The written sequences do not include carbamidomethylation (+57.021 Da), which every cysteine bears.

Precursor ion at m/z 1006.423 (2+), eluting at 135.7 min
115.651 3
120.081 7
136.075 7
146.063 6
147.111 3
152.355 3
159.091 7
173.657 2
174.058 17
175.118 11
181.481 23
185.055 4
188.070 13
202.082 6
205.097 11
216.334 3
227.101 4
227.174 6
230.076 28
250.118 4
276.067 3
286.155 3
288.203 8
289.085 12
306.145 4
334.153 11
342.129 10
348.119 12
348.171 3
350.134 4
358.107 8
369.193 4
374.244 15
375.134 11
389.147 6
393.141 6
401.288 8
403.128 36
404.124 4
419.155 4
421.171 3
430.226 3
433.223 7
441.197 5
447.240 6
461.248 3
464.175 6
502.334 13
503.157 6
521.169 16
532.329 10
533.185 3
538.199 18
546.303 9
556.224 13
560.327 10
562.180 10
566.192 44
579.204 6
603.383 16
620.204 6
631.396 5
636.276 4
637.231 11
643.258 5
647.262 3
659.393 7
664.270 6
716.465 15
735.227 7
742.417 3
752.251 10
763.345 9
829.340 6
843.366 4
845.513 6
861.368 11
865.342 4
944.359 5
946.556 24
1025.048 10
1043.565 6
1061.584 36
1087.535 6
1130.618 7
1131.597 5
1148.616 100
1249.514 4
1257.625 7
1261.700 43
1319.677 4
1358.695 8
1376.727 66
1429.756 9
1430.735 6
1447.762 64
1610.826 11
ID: GAFCDLVWSDPEDVDTW
Probability: 0.55
Other contenders: none
Precursor neutral mass: 2010.831 Da
Peaks accounted for:
| m/z | ion |
|---|---|
| 205.097 | y1 |
| 306.145 | y2 |
| 421.171 | y3 |
| 861.368 | y7 |
| 1249.514 | y10 |
| 664.270 | b6 |
| 763.345 | b7 |
| 843.366 | y7-H2O |
| 533.185 | b5-H2O |
| 120.081 | Imm-F |
| 159.091 | Imm-W |

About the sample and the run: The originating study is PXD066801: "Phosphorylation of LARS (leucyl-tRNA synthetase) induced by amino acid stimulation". The origin of the sample is Homo sapiens. Proteins were cut into peptides with trypsin. Which instrument? Orbitrap Eclipse.